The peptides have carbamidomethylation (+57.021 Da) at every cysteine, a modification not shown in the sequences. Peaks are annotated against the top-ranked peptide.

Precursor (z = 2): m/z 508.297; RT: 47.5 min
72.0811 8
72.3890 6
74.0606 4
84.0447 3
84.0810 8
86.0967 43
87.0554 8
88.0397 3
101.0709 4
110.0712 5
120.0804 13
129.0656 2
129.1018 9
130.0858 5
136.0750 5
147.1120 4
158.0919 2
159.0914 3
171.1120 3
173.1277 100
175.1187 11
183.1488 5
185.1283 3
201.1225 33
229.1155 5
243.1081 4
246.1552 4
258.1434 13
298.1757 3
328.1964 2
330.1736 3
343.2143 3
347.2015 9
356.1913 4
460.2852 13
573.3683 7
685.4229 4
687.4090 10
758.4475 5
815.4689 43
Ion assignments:
175.1187	y1
246.1552	y2
347.2015	y3
460.2852	y4
573.3683	y5
687.4090	y6
758.4475	y7
815.4689	y8
201.1225	b2
258.1434	b3
158.0919	y1-NH3
330.1736	y3-NH3
173.1277	a2
101.0709	int(GA-CO)
129.0656	int(GA)
171.1120	int(LG)
243.1081	int(GAN)
356.1913	int(LGAN)
74.0606	imm(T)
86.0967	imm(L/I)
87.0554	imm(N)
Leading candidate: SLGANLLTAR
How sure: near certain, 99%
Modified residues: none
Calculated mass: 1014.5822 Da
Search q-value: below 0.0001
Protein: Negative regulator of genetic competence ClpC/MecB (clpC, A0A0K2GD33)
Location: 127-136
Organism: Nitrospira moscoviensis
Measured neutral mass: 1014.579 Da
Order not fixed by the main ion series: S1-L2

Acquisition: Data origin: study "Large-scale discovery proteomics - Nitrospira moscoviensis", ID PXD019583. Species of origin: Nitrospira moscoviensis. The protease used was trypsin. Tandem mass spectra were obtained on Q Exactive.